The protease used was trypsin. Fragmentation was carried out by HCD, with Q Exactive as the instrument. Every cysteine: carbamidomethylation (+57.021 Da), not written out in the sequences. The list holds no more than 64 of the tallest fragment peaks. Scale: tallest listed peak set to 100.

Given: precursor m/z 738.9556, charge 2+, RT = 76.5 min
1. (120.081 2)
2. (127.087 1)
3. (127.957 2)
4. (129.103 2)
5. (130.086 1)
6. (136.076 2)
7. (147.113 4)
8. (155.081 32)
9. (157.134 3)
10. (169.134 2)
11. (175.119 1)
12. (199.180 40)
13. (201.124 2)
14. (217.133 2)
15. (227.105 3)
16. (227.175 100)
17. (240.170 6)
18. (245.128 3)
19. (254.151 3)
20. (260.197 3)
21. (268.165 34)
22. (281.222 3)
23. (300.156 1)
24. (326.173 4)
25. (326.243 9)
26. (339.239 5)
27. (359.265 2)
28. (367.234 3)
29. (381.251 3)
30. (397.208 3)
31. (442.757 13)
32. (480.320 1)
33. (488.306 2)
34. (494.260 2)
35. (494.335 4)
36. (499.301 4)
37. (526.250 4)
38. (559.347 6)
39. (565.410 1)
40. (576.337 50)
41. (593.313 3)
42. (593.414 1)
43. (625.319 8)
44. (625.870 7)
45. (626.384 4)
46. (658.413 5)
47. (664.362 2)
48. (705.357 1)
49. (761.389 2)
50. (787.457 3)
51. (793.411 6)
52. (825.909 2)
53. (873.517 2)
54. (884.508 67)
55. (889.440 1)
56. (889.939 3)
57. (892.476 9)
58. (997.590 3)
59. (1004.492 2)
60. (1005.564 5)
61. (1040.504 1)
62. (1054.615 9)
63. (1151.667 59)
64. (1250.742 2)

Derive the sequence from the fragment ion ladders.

The precursor at m/z 738.9556 with charge 2+ has a neutral mass of 1475.897 Da.

From the C-terminus, the y series, with water plus one proton (19.018) as its origin:
y1 147.113: +128.095 = K
y2 260.197: +113.084 = L/I
y3 359.265: +99.068 = V
y4 488.306: +129.041 = E
y5 559.347: +71.041 = A
y6 658.413: +99.066 = V
y7 787.457: +129.044 = E
y8 884.508: +97.051 = P
y9 997.590: +113.082 = L/I
y10 1054.615: +57.025 = G
y11 1151.667: +97.052 = P
y12 1250.742: +99.075 = V
The whole peptide (MH+) lies 226.16 above the last y ion, matching tentatively L/I + L/I

From the N-terminus, the b series, with one proton (1.007) as its origin:
b2 227.175: +226.168 = tentatively L/I + L/I
b3 326.243: +99.068 = V
b5 480.320: +154.077 = a gap (could be G + P, in either order)

Partial sequence: <226.168>VPGLPEVAEVLK. Any L could be I.

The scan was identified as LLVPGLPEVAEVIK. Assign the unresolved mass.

226.168 Da is LL, whose residues add up to 226.168.
The peptide's calculated mass is 1475.896 Da.

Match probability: 99%
Annotated peaks: {"127.087": "internal-PG-CO", "129.103": "y1-H2O", "130.086": "y1-NH3", "147.113": "y1", "155.081": "internal-PG", "199.180": "a2", "227.105": "internal-PE", "227.175": "b2", "254.151": "internal-VPG", "260.197": "y2", "268.165": "internal-PGL", "300.156": "internal-EVA", "326.173": "internal-PEV", "326.243": "b3", "359.265": "y3", "367.234": "internal-LVPG", "397.208": "internal-GLPE", "442.757": "y8++", "480.320": "b5", "488.306": "y4", "494.260": "internal-PGLPE", "499.301": "y9++", "526.250": "internal-PEVAE", "559.347": "y5", "576.337": "y11++", "625.319": "internal-PEVAEV", "625.870": "y12++", "658.413": "y6", "787.457": "y7", "884.508": "y8", "997.590": "y9", "1054.615": "y10", "1151.667": "y11", "1250.742": "y12"}